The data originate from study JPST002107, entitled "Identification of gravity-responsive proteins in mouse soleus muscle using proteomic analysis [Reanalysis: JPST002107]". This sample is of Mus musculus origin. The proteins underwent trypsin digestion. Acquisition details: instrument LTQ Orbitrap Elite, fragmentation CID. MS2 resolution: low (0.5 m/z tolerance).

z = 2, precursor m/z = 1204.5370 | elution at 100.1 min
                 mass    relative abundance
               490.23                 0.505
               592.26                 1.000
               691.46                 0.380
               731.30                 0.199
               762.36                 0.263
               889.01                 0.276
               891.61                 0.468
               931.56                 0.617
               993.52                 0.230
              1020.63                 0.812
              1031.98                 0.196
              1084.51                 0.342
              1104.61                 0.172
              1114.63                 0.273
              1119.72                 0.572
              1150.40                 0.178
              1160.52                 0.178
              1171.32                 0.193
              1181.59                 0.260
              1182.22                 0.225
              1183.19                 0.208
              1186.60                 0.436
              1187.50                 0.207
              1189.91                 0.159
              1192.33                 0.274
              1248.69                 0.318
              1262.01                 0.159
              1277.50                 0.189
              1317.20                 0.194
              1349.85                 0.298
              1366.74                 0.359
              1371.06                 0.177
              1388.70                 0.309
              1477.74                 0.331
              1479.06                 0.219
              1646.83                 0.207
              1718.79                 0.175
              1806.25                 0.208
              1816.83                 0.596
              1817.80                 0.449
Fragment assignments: y4 at 592.26, y8 at 1020.63, b8 at 931.56, b16 at 1816.83, y9 at 1119.72, b4 at 490.23, y7 at 891.61, b16 13C at 1817.80, y5 at 691.46, y12 at 1477.74, y10 at 1248.69, b12 at 1388.70, y11 at 1349.85, y6 at 762.36, y15 at 1806.25, b14 at 1646.83, b10 at 1160.52, y14 at 1718.79
First choice: [Carbamidomethyl]-MDADLSQLQTEVEEAVQEC[Carbamidomethyl]R [0.70]; none of these [0.30]
Neutral mass: 2407.059 Da